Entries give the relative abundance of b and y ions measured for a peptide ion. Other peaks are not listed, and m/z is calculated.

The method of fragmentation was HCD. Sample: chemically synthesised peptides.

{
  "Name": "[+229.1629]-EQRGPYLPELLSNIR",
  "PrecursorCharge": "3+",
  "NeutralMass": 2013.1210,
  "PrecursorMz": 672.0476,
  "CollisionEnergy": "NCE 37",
  "peakList": [[175.119, 37, "y1+"], [322.190, 16, "b3++"], [350.701, 11, "b4++"], [359.213, 16, "b1+"], [471.274, 16, "y8++"], [480.759, 32, "b6++"], [489.278, 16, "y4+"], [537.301, 37, "b7++"], [602.362, 21, "y5+"], [650.348, 63, "b9++"], [706.890, 53, "b10++"], [715.446, 32, "y6+"], [763.432, 26, "b11++"], [806.948, 21, "b12++"], [828.465, 26, "y14++"], [844.489, 21, "y7+"], [863.970, 32, "b13++"], [920.512, 11, "b14++"], [941.541, 100, "y8+"], [960.510, 5, "b6+"], [1054.625, 11, "y9+"], [1073.594, 11, "b7+"], [1314.742, 5, "y11+"], [1371.763, 11, "y12+"]]
}

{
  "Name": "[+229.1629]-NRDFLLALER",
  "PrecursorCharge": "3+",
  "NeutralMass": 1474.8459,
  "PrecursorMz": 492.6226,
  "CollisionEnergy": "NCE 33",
  "peakList": [[175.119, 97, "y1+"], [250.661, 16, "b2++"], [301.187, 4, "y5++"], [304.162, 7, "y2+"], [308.174, 100, "b3++"], [344.213, 3, "b1+"], [381.708, 15, "b4++"], [417.246, 21, "y3+"], [438.250, 23, "b5++"], [488.283, 68, "y4+"], [494.793, 41, "b6++"], [530.311, 95, "b7++"], [566.827, 3, "y9++"], [586.853, 55, "b8++"], [601.367, 50, "y5+"], [615.341, 4, "b3+"], [651.374, 60, "b9++"], [714.451, 11, "y6+"], [762.410, 1, "b4+"], [861.519, 18, "y7+"], [875.494, 2, "b5+"], [976.546, 5, "y8+"], [988.578, 2, "b6+"], [1059.615, 6, "b7+"]]
}

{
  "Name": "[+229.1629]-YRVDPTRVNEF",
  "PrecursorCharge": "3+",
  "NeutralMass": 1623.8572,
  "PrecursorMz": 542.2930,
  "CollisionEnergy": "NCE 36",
  "peakList": [[166.086, 2, "y1+"], [275.171, 7, "b2++"], [382.219, 100, "b4++"], [393.234, 1, "b1+"], [481.269, 1, "b6++"], [763.430, 1, "b4+"], [862.442, 43, "y7+"]]
}

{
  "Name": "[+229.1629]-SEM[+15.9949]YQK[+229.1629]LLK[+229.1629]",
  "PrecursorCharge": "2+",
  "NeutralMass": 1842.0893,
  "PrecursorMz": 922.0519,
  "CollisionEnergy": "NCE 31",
  "peakList": [[317.202, 17, "b1+"], [376.276, 100, "y1+"], [446.245, 32, "b2+"], [480.355, 4, "y4++"], [489.360, 45, "y2+"], [544.384, 7, "y5++"], [593.280, 10, "b3+"], [602.444, 26, "y3+"], [621.334, 9, "b6++"], [625.915, 14, "y6++"], [677.876, 26, "b7++"], [699.433, 21, "y7++"], [734.418, 44, "b8++"], [756.344, 12, "b4+"], [763.954, 9, "y8++"], [884.402, 11, "b5+"], [959.702, 27, "y4+"], [1087.760, 17, "y5+"], [1241.660, 13, "b6+"], [1250.824, 19, "y6+"], [1354.744, 25, "b7+"], [1397.859, 7, "y7+"], [1467.828, 34, "b8+"]]
}

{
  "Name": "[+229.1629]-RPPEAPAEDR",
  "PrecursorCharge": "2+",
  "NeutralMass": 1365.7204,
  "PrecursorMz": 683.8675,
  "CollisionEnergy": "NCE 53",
  "peakList": [[175.119, 100, "y1+"], [290.146, 39, "y2+"], [386.271, 24, "b1+"], [390.732, 4, "b5++"], [419.188, 2, "y3+"], [439.258, 5, "b6++"], [490.226, 3, "y4+"], [491.235, 2, "y9++"], [587.278, 15, "y5+"], [658.315, 15, "y6+"], [709.419, 7, "b4+"], [780.457, 2, "b5+"], [787.358, 4, "y7+"], [884.411, 6, "y8+"], [981.464, 6, "y9+"]]
}

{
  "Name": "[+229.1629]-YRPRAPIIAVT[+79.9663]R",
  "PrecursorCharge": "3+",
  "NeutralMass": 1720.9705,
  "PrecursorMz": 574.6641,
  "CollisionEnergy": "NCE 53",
  "peakList": [[175.119, 100, "y1+"], [275.171, 10, "b2++"], [393.234, 76, "b1+"], [401.748, 25, "b4++"], [437.266, 5, "b5++"], [485.793, 12, "b6++"], [542.335, 33, "b7++"], [549.335, 6, "b2+"], [598.877, 9, "b8++"], [634.395, 5, "b9++"], [646.387, 17, "b3+"]]
}

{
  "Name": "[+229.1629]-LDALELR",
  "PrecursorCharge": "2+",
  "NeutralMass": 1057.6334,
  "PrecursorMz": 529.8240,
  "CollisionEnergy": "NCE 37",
  "peakList": [[175.119, 35, "y1+"], [288.203, 68, "y2+"], [343.254, 8, "b1+"], [417.246, 1, "y3+"], [458.281, 29, "b2+"], [530.330, 100, "y4+"], [601.367, 30, "y5+"], [642.402, 30, "b4+"], [771.445, 55, "b5+"], [884.529, 7, "b6+"]]
}

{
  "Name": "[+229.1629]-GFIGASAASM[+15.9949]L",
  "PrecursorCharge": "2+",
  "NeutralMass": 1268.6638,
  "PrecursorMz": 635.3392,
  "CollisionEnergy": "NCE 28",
  "peakList": [[132.102, 2, "y1+"], [279.137, 80, "y2+"], [366.169, 63, "y3+"], [434.260, 8, "b2+"], [437.206, 13, "y4+"], [508.244, 6, "y5+"], [547.344, 19, "b3+"], [595.276, 4, "y6+"], [604.366, 11, "b4+"], [675.403, 37, "b5+"], [762.435, 47, "b6+"], [833.472, 55, "b7+"], [904.509, 100, "b8+"], [991.541, 48, "b9+"], [1138.576, 4, "b10+"]]
}